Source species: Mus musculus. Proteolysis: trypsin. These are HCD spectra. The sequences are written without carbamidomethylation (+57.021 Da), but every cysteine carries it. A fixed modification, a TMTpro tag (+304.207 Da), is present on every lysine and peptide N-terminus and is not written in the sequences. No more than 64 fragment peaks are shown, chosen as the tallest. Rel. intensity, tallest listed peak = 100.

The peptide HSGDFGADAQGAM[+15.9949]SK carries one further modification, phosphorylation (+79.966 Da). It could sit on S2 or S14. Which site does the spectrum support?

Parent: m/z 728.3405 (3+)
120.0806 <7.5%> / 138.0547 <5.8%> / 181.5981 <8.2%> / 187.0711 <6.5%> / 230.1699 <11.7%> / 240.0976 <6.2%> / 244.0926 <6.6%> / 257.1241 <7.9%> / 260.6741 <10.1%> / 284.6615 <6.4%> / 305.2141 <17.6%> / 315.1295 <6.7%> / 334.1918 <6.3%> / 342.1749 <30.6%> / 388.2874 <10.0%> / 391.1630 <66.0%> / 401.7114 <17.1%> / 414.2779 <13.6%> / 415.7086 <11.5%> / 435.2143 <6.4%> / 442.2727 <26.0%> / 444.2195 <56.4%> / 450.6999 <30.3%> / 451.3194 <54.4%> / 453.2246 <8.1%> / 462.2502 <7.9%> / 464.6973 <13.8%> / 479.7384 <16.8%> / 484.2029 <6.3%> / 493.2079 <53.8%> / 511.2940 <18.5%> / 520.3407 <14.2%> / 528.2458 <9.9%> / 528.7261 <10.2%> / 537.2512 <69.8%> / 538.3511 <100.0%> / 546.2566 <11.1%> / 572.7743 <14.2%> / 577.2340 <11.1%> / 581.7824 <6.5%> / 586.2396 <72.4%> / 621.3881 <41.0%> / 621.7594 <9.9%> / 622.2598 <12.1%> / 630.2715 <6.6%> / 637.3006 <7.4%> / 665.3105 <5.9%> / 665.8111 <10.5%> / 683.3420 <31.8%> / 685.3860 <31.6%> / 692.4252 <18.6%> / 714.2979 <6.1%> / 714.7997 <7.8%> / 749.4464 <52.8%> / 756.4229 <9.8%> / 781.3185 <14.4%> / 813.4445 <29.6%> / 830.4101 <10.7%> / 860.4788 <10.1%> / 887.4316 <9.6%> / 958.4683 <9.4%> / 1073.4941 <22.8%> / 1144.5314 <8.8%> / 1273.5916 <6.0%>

ion(s): b4++ at 391.1630, y2 at 538.3511 and b8++ at 586.2396 | fits: S2 | does not fit: S14. The answer is S2, corresponding to HS[+79.9663]GDFGADAQGAM[+15.9949]SK.

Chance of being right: 99%
Assigned peaks: y1 at 451.3194 | y2 at 538.3511 | y3 at 685.3860 | y4 at 756.4229 | y5 at 813.4445 | b1 at 442.2727 | b4 at 781.3185 | b4++ at 391.1630 | b5++ at 464.6973 | b6++ at 493.2079 | b7++ at 528.7261 | b8++ at 586.2396 | b9++ at 621.7594 | b11++ at 714.2979 | y2-H2O at 520.3407 | y2-H2O++ at 260.6741 | y3-CH4SO at 621.3881 | y3-H2O++ at 334.1918 | y4-CH4SO at 692.4252 | y5-CH4SO at 749.4464 | y6-H2O++ at 462.2502 | b2-H3PO4 at 511.2940 | b3-H3PO4++ at 284.6615 | b4-H3PO4 at 683.3420 | b4-H3PO4++ at 342.1749 | b5-H3PO4 at 830.4101 | b5-H3PO4++ at 415.7086 | b6-H3PO4 at 887.4316 | b6-H3PO4++ at 444.2195 | b6-H2O++ at 484.2029 | b7-H3PO4 at 958.4683 | b7-H3PO4++ at 479.7384 | b8-H3PO4 at 1073.4941 | b8-H3PO4++ at 537.2512 | b8-H2O++ at 577.2340 | b9-H3PO4 at 1144.5314 | b9-H3PO4++ at 572.7743 | b11-H3PO4++ at 665.3105 | a1 at 414.2779 | int AD at 187.0711 | int GAD at 244.0926 | int AQG at 257.1241 | int DAQ at 315.1295 | immonium F at 120.0806 | tag ion at 305.2141 | b9++ iso1 at 622.2598 | b11++ iso1 at 714.7997